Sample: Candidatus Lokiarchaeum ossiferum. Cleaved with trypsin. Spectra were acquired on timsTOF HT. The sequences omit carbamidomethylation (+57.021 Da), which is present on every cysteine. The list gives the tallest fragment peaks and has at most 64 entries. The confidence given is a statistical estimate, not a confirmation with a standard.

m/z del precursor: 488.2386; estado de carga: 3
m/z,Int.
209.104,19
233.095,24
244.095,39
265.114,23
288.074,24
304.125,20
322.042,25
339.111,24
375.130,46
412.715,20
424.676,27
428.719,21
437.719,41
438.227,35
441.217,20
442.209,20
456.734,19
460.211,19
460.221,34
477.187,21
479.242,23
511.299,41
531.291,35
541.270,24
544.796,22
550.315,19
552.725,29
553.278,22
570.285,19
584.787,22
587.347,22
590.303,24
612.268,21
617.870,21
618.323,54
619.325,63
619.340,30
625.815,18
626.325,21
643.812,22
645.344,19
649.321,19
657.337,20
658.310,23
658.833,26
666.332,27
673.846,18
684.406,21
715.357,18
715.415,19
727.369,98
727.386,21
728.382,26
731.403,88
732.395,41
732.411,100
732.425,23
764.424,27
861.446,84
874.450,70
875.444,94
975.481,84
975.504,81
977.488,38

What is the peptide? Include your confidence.
MENITFTDHAGVK, probability 99%

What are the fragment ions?
a2 = 233.095, b3 = 375.130, y8-H2O++ = 428.719, y8++ = 437.719, y9-H2O++ = 479.242, y5 = 511.299, y10++ = 544.796, y6 = 626.325, y12-H2O++ = 657.337, y12++ = 666.332, y7 = 727.369, y8 = 874.450, y9 = 975.481

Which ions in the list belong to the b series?
b3.

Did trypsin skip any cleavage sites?
It has none.

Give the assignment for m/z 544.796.
It is y10++ at m/z 544.796: the last 10 residues (ITFTDHAGVK), charge 2+.